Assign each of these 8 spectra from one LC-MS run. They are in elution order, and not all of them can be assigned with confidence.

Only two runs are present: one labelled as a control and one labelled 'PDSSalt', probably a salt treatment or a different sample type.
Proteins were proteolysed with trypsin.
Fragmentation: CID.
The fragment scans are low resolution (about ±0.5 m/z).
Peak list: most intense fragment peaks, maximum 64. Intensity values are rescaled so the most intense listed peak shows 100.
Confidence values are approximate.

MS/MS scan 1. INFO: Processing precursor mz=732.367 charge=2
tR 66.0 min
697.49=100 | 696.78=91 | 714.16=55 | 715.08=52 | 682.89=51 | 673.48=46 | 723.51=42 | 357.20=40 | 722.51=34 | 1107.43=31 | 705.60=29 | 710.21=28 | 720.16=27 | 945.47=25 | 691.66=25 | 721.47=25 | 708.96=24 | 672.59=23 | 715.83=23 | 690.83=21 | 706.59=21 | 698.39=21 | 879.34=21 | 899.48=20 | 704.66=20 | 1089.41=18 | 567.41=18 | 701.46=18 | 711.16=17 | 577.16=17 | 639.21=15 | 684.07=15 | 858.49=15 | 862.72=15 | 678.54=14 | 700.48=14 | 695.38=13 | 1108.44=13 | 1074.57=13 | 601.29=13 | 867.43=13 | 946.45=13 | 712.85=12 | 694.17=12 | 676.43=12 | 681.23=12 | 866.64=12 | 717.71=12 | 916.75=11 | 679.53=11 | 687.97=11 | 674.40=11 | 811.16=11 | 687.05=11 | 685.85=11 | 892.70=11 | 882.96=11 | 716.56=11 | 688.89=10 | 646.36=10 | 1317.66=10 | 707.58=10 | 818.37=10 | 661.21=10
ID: EFLESMC[Carbamidomethyl]PIPIK
Estimated probability: 0.90
Formula: C66H106N14O19S2; Backbone bonds with an ion: 6 of 11
Assigned peaks:
697.49=100 "unknown" | 696.78=91 "unknown" | 714.16=55 "unknown" | 715.08=52 "unknown" | 682.89=51 "unknown" | 673.48=46 "unknown" | 723.51=42 "precursor-H2O 2+" | 357.20=40 "y3" | 722.51=34 "unknown" | 1107.43=31 "b9" | 705.60=29 "unknown" | 710.21=28 "unknown" | 720.16=27 "unknown" | 945.47=25 "y8" | 691.66=25 "unknown" | 721.47=25 "unknown" | 708.96=24 "unknown" | 672.59=23 "unknown" | 715.83=23 "unknown" | 690.83=21 "unknown" | 706.59=21 "unknown" | 698.39=21 "unknown" | 879.34=21 "b7-H2O" | 899.48=20 "unknown" | 704.66=20 "unknown" | 1089.41=18 "b9-H2O" | 567.41=18 "y5" | 701.46=18 "unknown" | 711.16=17 "unknown" | 577.16=17 "unknown" | 639.21=15 "unknown" | 684.07=15 "unknown" | 858.49=15 "y7" | 862.72=15 "unknown" | 678.54=14 "unknown" | 700.48=14 "unknown" | 695.38=13 "unknown" | 1108.44=13 "b9 isotope" | 1074.57=13 "y9" | 601.29=13 "unknown" | 867.43=13 "unknown" | 946.45=13 "y8 isotope" | 712.85=12 "unknown" | 694.17=12 "unknown" | 676.43=12 "unknown" | 681.23=12 "unknown" | 866.64=12 "unknown" | 717.71=12 "unknown" | 916.75=11 "unknown" | 679.53=11 "unknown" | 687.97=11 "unknown" | 674.40=11 "unknown" | 811.16=11 "unknown" | 687.05=11 "unknown" | 685.85=11 "unknown" | 892.70=11 "unknown" | 882.96=11 "unknown" | 716.56=11 "unknown" | 688.89=10 "unknown" | 646.36=10 "unknown" | 1317.66=10 "b11" | 707.58=10 "unknown" | 818.37=10 "unknown" | 661.21=10 "unknown"

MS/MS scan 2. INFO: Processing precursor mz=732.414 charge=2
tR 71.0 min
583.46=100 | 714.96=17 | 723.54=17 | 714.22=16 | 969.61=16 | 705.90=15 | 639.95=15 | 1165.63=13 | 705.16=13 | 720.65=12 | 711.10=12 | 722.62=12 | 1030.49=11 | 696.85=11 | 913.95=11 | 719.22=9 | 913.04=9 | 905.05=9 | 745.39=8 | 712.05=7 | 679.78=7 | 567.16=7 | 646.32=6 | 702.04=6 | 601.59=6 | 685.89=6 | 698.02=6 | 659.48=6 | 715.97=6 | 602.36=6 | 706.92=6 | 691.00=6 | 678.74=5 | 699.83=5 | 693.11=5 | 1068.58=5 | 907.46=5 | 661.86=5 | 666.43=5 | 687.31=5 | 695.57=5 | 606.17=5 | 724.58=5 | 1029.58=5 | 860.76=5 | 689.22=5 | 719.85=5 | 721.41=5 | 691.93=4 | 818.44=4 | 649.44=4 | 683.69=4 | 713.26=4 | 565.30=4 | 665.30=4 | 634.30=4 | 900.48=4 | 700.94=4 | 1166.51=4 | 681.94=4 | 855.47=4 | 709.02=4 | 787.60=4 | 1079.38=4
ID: ANLPPLLVNLEDR
Estimated probability: 0.90
Formula: C65H110N18O20; Backbone bonds with an ion: 6 of 12
Assigned peaks:
583.46=100 "y10 2+" | 714.96=17 "unknown" | 723.54=17 "precursor-H2O 2+" | 714.22=16 "unknown" | 969.61=16 "unknown" | 705.90=15 "unknown" | 639.95=15 "y11 2+" | 1165.63=13 "y10" | 705.16=13 "unknown" | 720.65=12 "unknown" | 711.10=12 "unknown" | 722.62=12 "unknown" | 1030.49=11 "unknown" | 696.85=11 "y12 2+" | 913.95=11 "unknown" | 719.22=9 "b7" | 913.04=9 "unknown" | 905.05=9 "unknown" | 745.39=8 "y6" | 712.05=7 "unknown" | 679.78=7 "unknown" | 567.16=7 "unknown" | 646.32=6 "y5" | 702.04=6 "unknown" | 601.59=6 "unknown" | 685.89=6 "unknown" | 698.02=6 "unknown" | 659.48=6 "unknown" | 715.97=6 "unknown" | 602.36=6 "unknown" | 706.92=6 "unknown" | 691.00=6 "unknown" | 678.74=5 "unknown" | 699.83=5 "unknown" | 693.11=5 "unknown" | 1068.58=5 "y9" | 907.46=5 "unknown" | 661.86=5 "unknown" | 666.43=5 "unknown" | 687.31=5 "unknown" | 695.57=5 "unknown" | 606.17=5 "unknown" | 724.58=5 "unknown" | 1029.58=5 "unknown" | 860.76=5 "unknown" | 689.22=5 "unknown" | 719.85=5 "unknown" | 721.41=5 "unknown" | 691.93=4 "unknown" | 818.44=4 "b8" | 649.44=4 "unknown" | 683.69=4 "unknown" | 713.26=4 "unknown" | 565.30=4 "unknown" | 665.30=4 "unknown" | 634.30=4 "unknown" | 900.48=4 "unknown" | 700.94=4 "unknown" | 1166.51=4 "y10 isotope" | 681.94=4 "unknown" | 855.47=4 "unknown" | 709.02=4 "unknown" | 787.60=4 "unknown" | 1079.38=4 "unknown"

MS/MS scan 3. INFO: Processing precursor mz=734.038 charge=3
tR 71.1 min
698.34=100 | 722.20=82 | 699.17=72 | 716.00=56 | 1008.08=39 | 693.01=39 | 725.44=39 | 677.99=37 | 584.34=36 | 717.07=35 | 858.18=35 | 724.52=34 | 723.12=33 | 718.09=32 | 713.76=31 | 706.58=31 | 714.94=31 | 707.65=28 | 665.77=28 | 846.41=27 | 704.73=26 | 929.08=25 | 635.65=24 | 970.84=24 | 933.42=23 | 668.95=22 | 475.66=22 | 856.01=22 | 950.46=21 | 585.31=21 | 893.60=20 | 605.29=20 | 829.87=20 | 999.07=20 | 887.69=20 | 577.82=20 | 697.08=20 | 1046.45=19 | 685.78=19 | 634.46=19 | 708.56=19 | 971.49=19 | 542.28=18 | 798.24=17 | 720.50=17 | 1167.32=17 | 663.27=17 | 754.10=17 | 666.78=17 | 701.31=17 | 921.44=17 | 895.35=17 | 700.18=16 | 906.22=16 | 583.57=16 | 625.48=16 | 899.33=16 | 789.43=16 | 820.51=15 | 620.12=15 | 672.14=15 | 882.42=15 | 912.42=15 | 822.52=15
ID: GGELTHDETTIISGALDLTEK
Estimated probability: 0.85
Formula: C93H154N24O37; Backbone bonds with an ion: 6 of 20
Assigned peaks:
698.34=100 "unknown" | 722.20=82 "unknown" | 699.17=72 "unknown" | 716.00=56 "unknown" | 1008.08=39 "unknown" | 693.01=39 "unknown" | 725.44=39 "unknown" | 677.99=37 "b13 2+" | 584.34=36 "unknown" | 717.07=35 "unknown" | 858.18=35 "unknown" | 724.52=34 "unknown" | 723.12=33 "unknown" | 718.09=32 "unknown" | 713.76=31 "unknown" | 706.58=31 "b14 2+" | 714.94=31 "unknown" | 707.65=28 "unknown" | 665.77=28 "unknown" | 846.41=27 "y8" | 704.73=26 "unknown" | 929.08=25 "unknown" | 635.65=24 "unknown" | 970.84=24 "unknown" | 933.42=23 "y9" | 668.95=22 "b13-H2O 2+" | 475.66=22 "unknown" | 856.01=22 "b17 2+" | 950.46=21 "unknown" | 585.31=21 "unknown" | 893.60=20 "unknown" | 605.29=20 "y5" | 829.87=20 "unknown" | 999.07=20 "unknown" | 887.69=20 "unknown" | 577.82=20 "b11 2+" | 697.08=20 "unknown" | 1046.45=19 "y10" | 685.78=19 "unknown" | 634.46=19 "b12 2+" | 708.56=19 "unknown" | 971.49=19 "unknown" | 542.28=18 "unknown" | 798.24=17 "unknown" | 720.50=17 "unknown" | 1167.32=17 "unknown" | 663.27=17 "unknown" | 754.10=17 "unknown" | 666.78=17 "unknown" | 701.31=17 "y6-NH3" | 921.44=17 "unknown" | 895.35=17 "unknown" | 700.18=16 "unknown" | 906.22=16 "unknown" | 583.57=16 "unknown" | 625.48=16 "unknown" | 899.33=16 "unknown" | 789.43=16 "y7" | 820.51=15 "unknown" | 620.12=15 "unknown" | 672.14=15 "unknown" | 882.42=15 "unknown" | 912.42=15 "b18 2+ or a9" | 822.52=15 "unknown"

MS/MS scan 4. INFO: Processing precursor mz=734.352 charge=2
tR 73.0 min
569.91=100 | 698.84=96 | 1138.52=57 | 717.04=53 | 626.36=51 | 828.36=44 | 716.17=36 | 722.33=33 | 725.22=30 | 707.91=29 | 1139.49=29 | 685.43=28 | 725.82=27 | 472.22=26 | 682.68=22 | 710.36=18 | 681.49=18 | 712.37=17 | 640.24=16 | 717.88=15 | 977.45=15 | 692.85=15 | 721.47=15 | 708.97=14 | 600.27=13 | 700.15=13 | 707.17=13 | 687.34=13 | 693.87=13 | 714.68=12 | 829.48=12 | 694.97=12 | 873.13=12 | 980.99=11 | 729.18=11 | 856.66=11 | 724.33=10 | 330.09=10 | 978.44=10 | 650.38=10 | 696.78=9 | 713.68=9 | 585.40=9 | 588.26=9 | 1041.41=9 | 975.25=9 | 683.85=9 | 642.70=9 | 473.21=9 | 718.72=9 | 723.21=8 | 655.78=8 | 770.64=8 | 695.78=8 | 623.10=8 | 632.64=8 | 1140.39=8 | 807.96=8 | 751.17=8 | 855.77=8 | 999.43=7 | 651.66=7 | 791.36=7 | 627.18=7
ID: TDLPNVVEMYMR
Estimated probability: 0.99
Formula: C63H102N16O20S2; Backbone bonds with an ion: 7 of 11
Assigned peaks:
569.91=100 "y9 2+" | 698.84=96 "unknown" | 1138.52=57 "y9" | 717.04=53 "unknown" | 626.36=51 "y10 2+" | 828.36=44 "y6" | 716.17=36 "unknown" | 722.33=33 "b7-NH3" | 725.22=30 "precursor-H2O 2+" | 707.91=29 "unknown" | 1139.49=29 "y9 isotope" | 685.43=28 "unknown" | 725.82=27 "unknown" | 472.22=26 "unknown" | 682.68=22 "unknown" | 710.36=18 "unknown" | 681.49=18 "unknown" | 712.37=17 "unknown" | 640.24=16 "b6" | 717.88=15 "unknown" | 977.45=15 "unknown" | 692.85=15 "unknown" | 721.47=15 "b7-H2O" | 708.97=14 "unknown" | 600.27=13 "y4" | 700.15=13 "unknown" | 707.17=13 "unknown" | 687.34=13 "unknown" | 693.87=13 "unknown" | 714.68=12 "unknown" | 829.48=12 "y6 isotope" | 694.97=12 "unknown" | 873.13=12 "unknown" | 980.99=11 "unknown" | 729.18=11 "y5" | 856.66=11 "unknown" | 724.33=10 "unknown" | 330.09=10 "b3" | 978.44=10 "unknown" | 650.38=10 "unknown" | 696.78=9 "unknown" | 713.68=9 "unknown" | 585.40=9 "unknown" | 588.26=9 "unknown" | 1041.41=9 "y8" | 975.25=9 "unknown" | 683.85=9 "unknown" | 642.70=9 "unknown" | 473.21=9 "unknown" | 718.72=9 "unknown" | 723.21=8 "b7-NH3 isotope" | 655.78=8 "unknown" | 770.64=8 "unknown" | 695.78=8 "unknown" | 623.10=8 "b6-NH3" | 632.64=8 "unknown" | 1140.39=8 "unknown" | 807.96=8 "unknown" | 751.17=8 "unknown" | 855.77=8 "unknown" | 999.43=7 "b9" | 651.66=7 "unknown" | 791.36=7 "unknown" | 627.18=7 "unknown"

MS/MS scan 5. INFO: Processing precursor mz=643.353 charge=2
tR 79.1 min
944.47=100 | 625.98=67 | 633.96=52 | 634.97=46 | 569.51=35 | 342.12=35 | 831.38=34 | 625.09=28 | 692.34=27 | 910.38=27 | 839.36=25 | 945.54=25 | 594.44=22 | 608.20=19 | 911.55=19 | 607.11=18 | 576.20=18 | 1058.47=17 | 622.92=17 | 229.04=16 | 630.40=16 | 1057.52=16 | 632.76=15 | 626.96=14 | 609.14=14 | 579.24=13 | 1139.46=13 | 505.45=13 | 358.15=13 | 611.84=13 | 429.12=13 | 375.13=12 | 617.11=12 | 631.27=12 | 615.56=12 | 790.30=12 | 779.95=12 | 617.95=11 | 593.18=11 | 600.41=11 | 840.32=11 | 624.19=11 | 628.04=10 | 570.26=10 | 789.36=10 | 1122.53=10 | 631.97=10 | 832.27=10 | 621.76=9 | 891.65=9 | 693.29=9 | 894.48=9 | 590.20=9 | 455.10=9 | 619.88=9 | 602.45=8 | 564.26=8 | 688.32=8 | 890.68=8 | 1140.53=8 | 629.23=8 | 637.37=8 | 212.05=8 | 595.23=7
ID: NNILDDLLEVK
Estimated probability: 0.90
Formula: C56H96N14O20; Backbone bonds with an ion: 5 of 10
Assigned peaks:
944.47=100 "y8" | 625.98=67 "unknown" | 633.96=52 "precursor-H2O 2+" | 634.97=46 "unknown" | 569.51=35 "unknown" | 342.12=35 "b3" | 831.38=34 "y7" | 625.09=28 "unknown" | 692.34=27 "unknown" | 910.38=27 "unknown" | 839.36=25 "unknown" | 945.54=25 "y8 isotope" | 594.44=22 "unknown" | 608.20=19 "unknown" | 911.55=19 "unknown" | 607.11=18 "unknown" | 576.20=18 "unknown" | 1058.47=17 "unknown" | 622.92=17 "unknown" | 229.04=16 "b2" | 630.40=16 "unknown" | 1057.52=16 "y9" | 632.76=15 "unknown" | 626.96=14 "unknown" | 609.14=14 "unknown" | 579.24=13 "unknown" | 1139.46=13 "b10" | 505.45=13 "unknown" | 358.15=13 "y3-NH3" | 611.84=13 "unknown" | 429.12=13 "unknown" | 375.13=12 "y3" | 617.11=12 "unknown" | 631.27=12 "unknown" | 615.56=12 "unknown" | 790.30=12 "unknown" | 779.95=12 "unknown" | 617.95=11 "unknown" | 593.18=11 "unknown" | 600.41=11 "unknown" | 840.32=11 "unknown" | 624.19=11 "unknown" | 628.04=10 "unknown" | 570.26=10 "unknown" | 789.36=10 "unknown" | 1122.53=10 "b10-NH3" | 631.97=10 "unknown" | 832.27=10 "y7 isotope" | 621.76=9 "unknown" | 891.65=9 "unknown" | 693.29=9 "unknown" | 894.48=9 "b8-NH3" | 590.20=9 "unknown" | 455.10=9 "b4" | 619.88=9 "unknown" | 602.45=8 "unknown" | 564.26=8 "unknown" | 688.32=8 "unknown" | 890.68=8 "unknown" | 1140.53=8 "b10 isotope" | 629.23=8 "unknown" | 637.37=8 "unknown" | 212.05=8 "b2-NH3" | 595.23=7 "unknown"

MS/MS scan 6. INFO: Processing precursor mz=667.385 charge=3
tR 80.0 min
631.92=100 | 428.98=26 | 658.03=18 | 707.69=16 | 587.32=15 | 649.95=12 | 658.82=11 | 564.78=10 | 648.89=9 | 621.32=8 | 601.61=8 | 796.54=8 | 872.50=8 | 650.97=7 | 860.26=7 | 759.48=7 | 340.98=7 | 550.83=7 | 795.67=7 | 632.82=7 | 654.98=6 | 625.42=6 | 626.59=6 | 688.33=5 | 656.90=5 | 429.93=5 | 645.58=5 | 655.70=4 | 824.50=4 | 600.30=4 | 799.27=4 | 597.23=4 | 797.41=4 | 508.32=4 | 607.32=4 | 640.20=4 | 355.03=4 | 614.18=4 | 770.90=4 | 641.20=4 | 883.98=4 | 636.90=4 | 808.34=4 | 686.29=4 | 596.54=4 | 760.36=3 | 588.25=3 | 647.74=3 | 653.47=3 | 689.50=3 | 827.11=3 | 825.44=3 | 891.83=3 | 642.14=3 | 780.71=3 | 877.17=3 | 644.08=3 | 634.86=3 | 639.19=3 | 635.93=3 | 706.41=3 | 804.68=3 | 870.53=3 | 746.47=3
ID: LPDLVEHNPLIAVELLSK
Estimated probability: 0.85
Formula: C92H154N22O27; Backbone bonds with an ion: 3 of 17
Assigned peaks:
631.92=100 "unknown" | 428.98=26 "unknown" | 658.03=18 "unknown" | 707.69=16 "unknown" | 587.32=15 "unknown" | 649.95=12 "unknown" | 658.82=11 "unknown" | 564.78=10 "b10 2+" | 648.89=9 "unknown" | 621.32=8 "b11 2+" | 601.61=8 "unknown" | 796.54=8 "unknown" | 872.50=8 "y8" | 650.97=7 "unknown" | 860.26=7 "unknown" | 759.48=7 "y7" | 340.98=7 "unknown" | 550.83=7 "unknown" | 795.67=7 "unknown" | 632.82=7 "unknown" | 654.98=6 "unknown" | 625.42=6 "unknown" | 626.59=6 "unknown" | 688.33=5 "y6" | 656.90=5 "unknown" | 429.93=5 "unknown" | 645.58=5 "unknown" | 655.70=4 "unknown" | 824.50=4 "unknown" | 600.30=4 "unknown" | 799.27=4 "unknown" | 597.23=4 "unknown" | 797.41=4 "unknown" | 508.32=4 "unknown" | 607.32=4 "unknown" | 640.20=4 "unknown" | 355.03=4 "unknown" | 614.18=4 "unknown" | 770.90=4 "unknown" | 641.20=4 "unknown" | 883.98=4 "unknown" | 636.90=4 "unknown" | 808.34=4 "unknown" | 686.29=4 "unknown" | 596.54=4 "unknown" | 760.36=3 "y7 isotope" | 588.25=3 "unknown" | 647.74=3 "unknown" | 653.47=3 "unknown" | 689.50=3 "y6 isotope" | 827.11=3 "unknown" | 825.44=3 "unknown" | 891.83=3 "unknown" | 642.14=3 "unknown" | 780.71=3 "unknown" | 877.17=3 "unknown" | 644.08=3 "unknown" | 634.86=3 "unknown" | 639.19=3 "unknown" | 635.93=3 "unknown" | 706.41=3 "unknown" | 804.68=3 "unknown" | 870.53=3 "unknown" | 746.47=3 "unknown"

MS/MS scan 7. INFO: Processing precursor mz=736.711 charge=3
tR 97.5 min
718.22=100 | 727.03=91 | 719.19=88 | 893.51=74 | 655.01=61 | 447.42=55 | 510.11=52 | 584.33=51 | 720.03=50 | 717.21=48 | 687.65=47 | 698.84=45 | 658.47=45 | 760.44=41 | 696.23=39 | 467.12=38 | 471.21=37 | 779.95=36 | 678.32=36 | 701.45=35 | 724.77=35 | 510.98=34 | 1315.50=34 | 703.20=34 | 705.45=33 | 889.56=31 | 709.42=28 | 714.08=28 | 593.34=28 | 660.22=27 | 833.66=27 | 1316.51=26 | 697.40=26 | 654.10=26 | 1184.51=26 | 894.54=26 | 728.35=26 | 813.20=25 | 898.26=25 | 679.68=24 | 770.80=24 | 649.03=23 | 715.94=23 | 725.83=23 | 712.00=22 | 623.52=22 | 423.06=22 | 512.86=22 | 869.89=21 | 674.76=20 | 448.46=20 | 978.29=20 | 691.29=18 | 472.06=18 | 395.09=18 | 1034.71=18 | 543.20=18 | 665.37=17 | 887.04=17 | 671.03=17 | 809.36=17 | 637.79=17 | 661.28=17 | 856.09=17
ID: LDLSNYAMEFMPVILPQAR
Estimated probability: 0.90
Formula: C100H158N24O28S2; Backbone bonds with an ion: 5 of 18
Assigned peaks:
718.22=100 "unknown" | 727.03=91 "unknown" | 719.19=88 "unknown" | 893.51=74 "y8" | 655.01=61 "unknown" | 447.42=55 "y8 2+" | 510.11=52 "unknown" | 584.33=51 "y5" | 720.03=50 "unknown" | 717.21=48 "unknown" | 687.65=47 "unknown" | 698.84=45 "unknown" | 658.47=45 "b11 2+" | 760.44=41 "unknown" | 696.23=39 "unknown" | 467.12=38 "unknown" | 471.21=37 "y4" | 779.95=36 "unknown" | 678.32=36 "unknown" | 701.45=35 "unknown" | 724.77=35 "unknown" | 510.98=34 "unknown" | 1315.50=34 "b11" | 703.20=34 "unknown" | 705.45=33 "unknown" | 889.56=31 "unknown" | 709.42=28 "unknown" | 714.08=28 "unknown" | 593.34=28 "unknown" | 660.22=27 "unknown" | 833.66=27 "y14 2+" | 1316.51=26 "b11 isotope" | 697.40=26 "unknown" | 654.10=26 "unknown" | 1184.51=26 "b10" | 894.54=26 "y8 isotope" | 728.35=26 "unknown" | 813.20=25 "b14 2+" | 898.26=25 "unknown" | 679.68=24 "unknown" | 770.80=24 "unknown" | 649.03=23 "unknown" | 715.94=23 "unknown" | 725.83=23 "unknown" | 712.00=22 "unknown" | 623.52=22 "unknown" | 423.06=22 "unknown" | 512.86=22 "y9 2+" | 869.89=21 "b15 2+" | 674.76=20 "unknown" | 448.46=20 "unknown" | 978.29=20 "unknown" | 691.29=18 "unknown" | 472.06=18 "unknown" | 395.09=18 "unknown" | 1034.71=18 "unknown" | 543.20=18 "b5" | 665.37=17 "unknown" | 887.04=17 "unknown" | 671.03=17 "unknown" | 809.36=17 "unknown" | 637.79=17 "unknown" | 661.28=17 "unknown" | 856.09=17 "unknown"

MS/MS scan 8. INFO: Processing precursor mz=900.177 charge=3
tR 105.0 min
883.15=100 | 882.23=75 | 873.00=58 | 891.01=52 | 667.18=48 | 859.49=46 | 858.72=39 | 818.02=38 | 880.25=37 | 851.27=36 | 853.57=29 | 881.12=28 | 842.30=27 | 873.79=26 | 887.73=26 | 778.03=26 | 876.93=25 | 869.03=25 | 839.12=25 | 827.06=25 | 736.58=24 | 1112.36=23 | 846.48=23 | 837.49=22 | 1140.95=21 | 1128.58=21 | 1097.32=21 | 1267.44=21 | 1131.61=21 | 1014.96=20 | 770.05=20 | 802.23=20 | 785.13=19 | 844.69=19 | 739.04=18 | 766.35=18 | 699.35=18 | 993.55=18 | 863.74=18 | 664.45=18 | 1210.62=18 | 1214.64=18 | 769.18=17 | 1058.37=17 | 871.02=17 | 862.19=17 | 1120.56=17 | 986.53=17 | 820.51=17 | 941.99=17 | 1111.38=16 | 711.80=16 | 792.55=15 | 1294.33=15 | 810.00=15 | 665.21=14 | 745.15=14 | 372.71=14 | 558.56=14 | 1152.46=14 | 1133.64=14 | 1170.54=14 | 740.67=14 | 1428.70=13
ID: unassigned